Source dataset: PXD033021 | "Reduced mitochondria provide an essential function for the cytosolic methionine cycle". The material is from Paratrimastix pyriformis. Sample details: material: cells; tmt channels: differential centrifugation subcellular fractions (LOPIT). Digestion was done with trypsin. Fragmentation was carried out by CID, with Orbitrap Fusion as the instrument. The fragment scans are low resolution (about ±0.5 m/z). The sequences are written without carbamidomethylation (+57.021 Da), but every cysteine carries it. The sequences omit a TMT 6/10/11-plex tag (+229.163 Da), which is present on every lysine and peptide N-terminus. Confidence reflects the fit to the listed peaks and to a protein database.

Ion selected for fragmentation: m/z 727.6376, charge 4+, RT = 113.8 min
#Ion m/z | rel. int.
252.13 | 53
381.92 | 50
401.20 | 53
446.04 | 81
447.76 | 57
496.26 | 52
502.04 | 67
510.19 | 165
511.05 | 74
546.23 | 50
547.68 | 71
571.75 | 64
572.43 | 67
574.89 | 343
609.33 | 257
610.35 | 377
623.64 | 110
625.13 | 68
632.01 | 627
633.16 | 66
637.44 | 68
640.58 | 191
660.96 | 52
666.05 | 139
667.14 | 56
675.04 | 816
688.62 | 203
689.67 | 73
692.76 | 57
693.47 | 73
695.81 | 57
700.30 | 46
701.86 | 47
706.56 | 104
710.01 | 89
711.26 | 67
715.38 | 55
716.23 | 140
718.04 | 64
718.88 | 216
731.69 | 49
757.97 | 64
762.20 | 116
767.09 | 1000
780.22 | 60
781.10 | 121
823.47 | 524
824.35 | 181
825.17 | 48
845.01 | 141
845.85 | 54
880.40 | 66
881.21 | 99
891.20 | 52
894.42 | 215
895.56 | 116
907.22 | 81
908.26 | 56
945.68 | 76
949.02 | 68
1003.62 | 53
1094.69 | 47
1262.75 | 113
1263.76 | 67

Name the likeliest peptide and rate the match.
YMTHEQEAELALPATVAVDHAILR (confident)

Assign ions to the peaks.
401.20	y3+
609.33	y5+
823.47	y7+
894.42	y8+
447.76	y8++
1094.69	y10+
1262.75	y12+
632.01	y12++
688.62	y13++
845.01	y16++
880.40	y17++
716.23	y20+++
625.13	b3+
446.04	b5++
510.19	b6++
574.89	b7++
610.35	b8++
675.04	b9++
767.09	b11++
907.22	b14++
949.02	b15-H2O++
496.26	a2+
762.20	b4+ or y21+++
824.35	y7+ 13C
895.56	y8+ 13C
1263.76	y12+ 13C

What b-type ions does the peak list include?
b3, b5, b6, b7, b8, b9, b11 and b14.

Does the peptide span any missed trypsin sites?
Zero missed sites.